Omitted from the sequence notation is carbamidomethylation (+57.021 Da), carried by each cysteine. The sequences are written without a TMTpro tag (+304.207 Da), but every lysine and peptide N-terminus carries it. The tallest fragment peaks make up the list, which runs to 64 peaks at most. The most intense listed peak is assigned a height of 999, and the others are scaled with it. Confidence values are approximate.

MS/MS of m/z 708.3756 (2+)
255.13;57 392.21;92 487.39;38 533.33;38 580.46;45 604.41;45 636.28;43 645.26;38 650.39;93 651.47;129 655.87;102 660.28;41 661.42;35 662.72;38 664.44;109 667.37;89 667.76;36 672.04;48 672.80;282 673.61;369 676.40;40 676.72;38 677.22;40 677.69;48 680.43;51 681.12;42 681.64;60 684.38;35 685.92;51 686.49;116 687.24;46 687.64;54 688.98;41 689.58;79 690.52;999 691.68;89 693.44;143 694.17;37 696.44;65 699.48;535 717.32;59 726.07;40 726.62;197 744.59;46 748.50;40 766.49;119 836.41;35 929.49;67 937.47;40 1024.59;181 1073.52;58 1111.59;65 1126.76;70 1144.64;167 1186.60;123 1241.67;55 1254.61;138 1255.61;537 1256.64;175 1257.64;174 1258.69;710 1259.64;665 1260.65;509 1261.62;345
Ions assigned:
- y5, 487.39
- y6, 650.39
- y8, 836.41
- y9, 937.47
- y10, 1024.59
- b1, 392.21
- b3, 580.46
- b4, 667.37
- b5, 766.49
- b6, 929.49
- b8, 1073.52
- b9, 1144.64
- b10, 1241.67
- y2-NH3, 255.13
- b5-H2O, 748.50
- b9-H2O, 1126.76
- precursor-H2O++, 699.48
Assignment: SSTSVYGSAPR
Conf.: good, 90%
PTMs: only the fixed ones
Chemical formula: C54[13C]7H99N15[15N]2O21
Calculated mass: 1414.7377 Da
Precursor mass error: -0.7 ppm
Matched intensity: 20%
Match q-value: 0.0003
Measured neutral mass: 1414.737 Da
Order not fixed by the main ion series: G7-S8

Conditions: Sample species: Streptomyces formicae. The peptides result from digestion with trypsin. Spectra were recorded on Orbitrap Eclipse using CID fragmentation. The fragment scans are low resolution (about ±0.5 m/z).